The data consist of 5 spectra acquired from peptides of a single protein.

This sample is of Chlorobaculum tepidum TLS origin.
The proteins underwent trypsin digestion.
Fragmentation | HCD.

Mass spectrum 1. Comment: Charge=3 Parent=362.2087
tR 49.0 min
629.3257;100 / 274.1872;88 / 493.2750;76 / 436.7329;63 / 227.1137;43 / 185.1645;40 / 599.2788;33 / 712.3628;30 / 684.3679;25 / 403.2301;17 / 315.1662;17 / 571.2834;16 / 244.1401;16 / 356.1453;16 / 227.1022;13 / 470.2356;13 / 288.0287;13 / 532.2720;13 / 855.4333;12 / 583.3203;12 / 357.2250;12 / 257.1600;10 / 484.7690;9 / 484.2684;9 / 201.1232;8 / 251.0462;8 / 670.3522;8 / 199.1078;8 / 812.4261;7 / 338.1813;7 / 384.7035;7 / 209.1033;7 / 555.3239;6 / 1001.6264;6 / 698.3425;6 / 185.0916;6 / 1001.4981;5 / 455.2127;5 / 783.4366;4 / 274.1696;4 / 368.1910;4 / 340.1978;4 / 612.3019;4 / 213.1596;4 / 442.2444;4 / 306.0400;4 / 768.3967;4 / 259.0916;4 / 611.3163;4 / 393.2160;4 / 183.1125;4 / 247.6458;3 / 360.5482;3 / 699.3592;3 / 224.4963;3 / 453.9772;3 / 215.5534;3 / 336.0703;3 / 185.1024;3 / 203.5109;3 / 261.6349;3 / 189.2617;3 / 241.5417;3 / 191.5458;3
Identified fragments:
629.3257 y5
274.1872 y2
493.2750 y8^2
436.7329 y7^2
185.1645 a2
403.2301 y3
315.1662 y5^2
244.1401 internal-SR
356.1453 internal-PEE
227.1022 internal-PE
470.2356 internal-SRPE
532.2720 y4
855.4333 y7-17
357.2250 internal-LSR
257.1600 y2-17
484.7690 y8-18^2 isotope
484.2684 y8-18^2
201.1232 internal-LS
199.1078 internal-PE-28
384.7035 y6-17^2
455.2127 internal-PEEV
612.3019 y5-17
213.1596 b2
768.3967 y6-17
259.0916 internal-EE
611.3163 y5-18
393.2160 y6^2
183.1125 internal-LS-18
Ranking: {"VLSRPEEVR": 0.99}

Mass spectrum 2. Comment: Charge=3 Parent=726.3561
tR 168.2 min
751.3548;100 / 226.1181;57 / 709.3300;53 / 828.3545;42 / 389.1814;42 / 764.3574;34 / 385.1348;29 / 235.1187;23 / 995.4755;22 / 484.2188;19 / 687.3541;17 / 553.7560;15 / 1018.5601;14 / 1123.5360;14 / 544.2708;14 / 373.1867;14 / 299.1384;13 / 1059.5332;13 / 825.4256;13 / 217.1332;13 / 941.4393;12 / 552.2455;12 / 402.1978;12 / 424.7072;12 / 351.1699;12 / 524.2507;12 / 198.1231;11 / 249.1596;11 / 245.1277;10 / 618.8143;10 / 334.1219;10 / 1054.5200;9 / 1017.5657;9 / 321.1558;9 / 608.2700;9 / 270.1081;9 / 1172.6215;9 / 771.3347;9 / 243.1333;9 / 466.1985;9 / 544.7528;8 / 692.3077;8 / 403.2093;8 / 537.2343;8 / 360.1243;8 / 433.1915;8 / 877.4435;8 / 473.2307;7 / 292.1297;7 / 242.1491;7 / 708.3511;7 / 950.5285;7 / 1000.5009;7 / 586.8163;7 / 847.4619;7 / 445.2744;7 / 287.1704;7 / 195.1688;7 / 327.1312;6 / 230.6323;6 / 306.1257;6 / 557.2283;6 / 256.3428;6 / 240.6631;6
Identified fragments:
751.3548 b6
828.3545 y8
764.3574 y8-64
995.4755 b8
687.3541 b6-64
553.7560 b9-17^2
1123.5360 b9
544.2708 y6-64
373.1867 internal-PFQ
1059.5332 b9-64
941.4393 y9
402.1978 y4-64
424.7072 b7^2
351.1699 y3
618.8143 b10^2
1054.5200 y10
608.2700 y6
1172.6215 b10-64
771.3347 y7
466.1985 y4
403.2093 b3
537.2343 y5
877.4435 y9-64
292.1297 internal-GYA
287.1704 y3-64
Ranking: {"RM[+15.9949]VFSNPFQLIGYAADM[+15.9949]GK": 0.99}

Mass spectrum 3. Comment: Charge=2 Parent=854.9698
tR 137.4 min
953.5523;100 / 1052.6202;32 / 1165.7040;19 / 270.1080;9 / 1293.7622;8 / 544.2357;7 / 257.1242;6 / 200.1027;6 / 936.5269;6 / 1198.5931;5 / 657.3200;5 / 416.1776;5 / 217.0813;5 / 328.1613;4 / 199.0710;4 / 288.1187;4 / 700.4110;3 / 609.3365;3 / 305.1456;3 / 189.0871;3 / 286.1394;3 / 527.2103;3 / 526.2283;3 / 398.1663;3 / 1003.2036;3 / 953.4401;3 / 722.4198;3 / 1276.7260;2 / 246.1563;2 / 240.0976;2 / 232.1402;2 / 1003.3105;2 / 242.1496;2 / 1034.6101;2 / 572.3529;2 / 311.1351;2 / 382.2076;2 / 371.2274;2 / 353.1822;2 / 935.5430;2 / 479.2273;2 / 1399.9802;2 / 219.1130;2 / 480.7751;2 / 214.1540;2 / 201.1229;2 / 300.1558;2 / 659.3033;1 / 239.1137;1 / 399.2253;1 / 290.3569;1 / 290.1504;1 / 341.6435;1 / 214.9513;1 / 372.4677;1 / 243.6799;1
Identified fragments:
953.5523 y9
1052.6202 y10
1165.7040 y11
270.1080 b3-18
1293.7622 y12
544.2357 b5
257.1242 internal-QQ
200.1027 internal-AQ
936.5269 y9-17
657.3200 b6
416.1776 b4
217.0813 b2
328.1613 internal-AQQ
199.0710 b2-18
288.1187 b3
700.4110 y6
609.3365 internal-PGVQNL
189.0871 a2
527.2103 b5-17
526.2283 b5-18
398.1663 b4-18
1276.7260 y12-17
232.1402 y2
242.1496 internal-QI
572.3529 y5
382.2076 internal-PGVQ
214.1540 internal-QI-28
Ranking: {"DTAQQIVPGVQNLIGR": 0.99}

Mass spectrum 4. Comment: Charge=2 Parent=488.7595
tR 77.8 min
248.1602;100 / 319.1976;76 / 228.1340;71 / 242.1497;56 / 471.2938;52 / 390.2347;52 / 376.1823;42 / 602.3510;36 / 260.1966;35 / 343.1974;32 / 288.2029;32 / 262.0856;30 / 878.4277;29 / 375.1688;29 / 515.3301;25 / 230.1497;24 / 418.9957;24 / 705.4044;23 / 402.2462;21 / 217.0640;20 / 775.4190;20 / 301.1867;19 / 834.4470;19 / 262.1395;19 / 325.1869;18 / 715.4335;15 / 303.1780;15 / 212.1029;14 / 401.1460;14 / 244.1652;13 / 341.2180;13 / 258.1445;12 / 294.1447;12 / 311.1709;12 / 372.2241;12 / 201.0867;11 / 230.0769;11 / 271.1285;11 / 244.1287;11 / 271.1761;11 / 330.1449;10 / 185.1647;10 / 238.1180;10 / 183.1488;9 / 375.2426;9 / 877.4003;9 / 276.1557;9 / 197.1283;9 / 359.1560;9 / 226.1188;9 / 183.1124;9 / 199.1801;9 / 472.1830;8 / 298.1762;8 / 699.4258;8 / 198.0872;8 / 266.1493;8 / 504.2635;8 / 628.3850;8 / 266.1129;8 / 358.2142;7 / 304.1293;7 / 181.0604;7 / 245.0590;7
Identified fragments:
376.1823 y3
602.3510 y5
262.0856 b2
375.1688 b3
262.1395 y2
715.4335 y6
311.1709 b3-64
244.1287 y2-18
359.1560 y3-17
198.0872 b2-64
245.0590 b2-17
Ranking: {"M[+15.9949]NLIINDK": 0.99}

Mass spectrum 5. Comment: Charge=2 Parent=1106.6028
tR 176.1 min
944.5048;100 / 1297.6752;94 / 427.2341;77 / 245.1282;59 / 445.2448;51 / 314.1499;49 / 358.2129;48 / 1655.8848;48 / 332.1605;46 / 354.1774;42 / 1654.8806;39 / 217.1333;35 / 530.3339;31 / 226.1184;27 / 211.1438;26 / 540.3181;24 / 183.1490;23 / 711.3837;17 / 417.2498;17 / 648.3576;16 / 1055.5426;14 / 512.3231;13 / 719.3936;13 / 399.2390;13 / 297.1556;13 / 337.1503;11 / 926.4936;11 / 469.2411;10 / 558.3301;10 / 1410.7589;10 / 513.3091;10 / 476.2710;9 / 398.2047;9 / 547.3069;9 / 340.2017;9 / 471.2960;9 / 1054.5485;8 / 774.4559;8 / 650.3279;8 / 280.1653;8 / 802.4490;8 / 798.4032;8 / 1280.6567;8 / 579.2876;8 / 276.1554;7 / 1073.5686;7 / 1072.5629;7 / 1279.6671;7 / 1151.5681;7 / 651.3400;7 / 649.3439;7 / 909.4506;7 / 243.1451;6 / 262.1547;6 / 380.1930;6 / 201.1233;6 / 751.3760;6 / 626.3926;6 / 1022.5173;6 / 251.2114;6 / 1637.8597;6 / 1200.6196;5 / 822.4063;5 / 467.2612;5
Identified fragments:
944.5048 y9
1297.6752 y12
427.2341 b4-18
245.1282 internal-PF
445.2448 b4
314.1499 internal-PFS-18
358.2129 b3
1655.8848 y15 isotope
332.1605 internal-PFS
354.1774 internal-PQQ
1654.8806 y15
217.1333 internal-PF-28
530.3339 a5
226.1184 internal-PQ
211.1438 b2
540.3181 b5-18
183.1490 a2
711.3837 internal-PFLPQQ
417.2498 a4
648.3576 y6
1055.5426 y10-17
719.3936 y7
297.1556 internal-PQA
926.4936 y9-18
469.2411 internal-PQATA
558.3301 b5
1410.7589 y13
476.2710 y4
398.2047 internal-PQAT
547.3069 y5
340.2017 b3-18
471.2960 internal-LPFL
1054.5485 y10-18
774.4559 a7
650.3279 internal-PQQPQA
802.4490 b7
1280.6567 y12-17
579.2876 internal-PQQPQ
276.1554 y2
1073.5686 y10 isotope
1072.5629 y10
1279.6671 y12-18
649.3439 y12^2
201.1233 internal-SL
1637.8597 y15-17
1200.6196 y11
467.2612 internal-LPQQ
Ranking: {"LPFSLPFLPQQPQATASLEK": 0.99}

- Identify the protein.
  Chlorosome protein I (csmI, O68988).

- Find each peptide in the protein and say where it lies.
  MNLIINDK (1-8), VLSRPEEVR (89-97), RMVFSNPFQLIGYAADMGK (98-116), DTAQQIVPGVQNLIGR (117-132), LPFSLPFLPQQPQATASLEK (214-233).

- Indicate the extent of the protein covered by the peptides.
  Covered: 72 of 244 residues = 30%.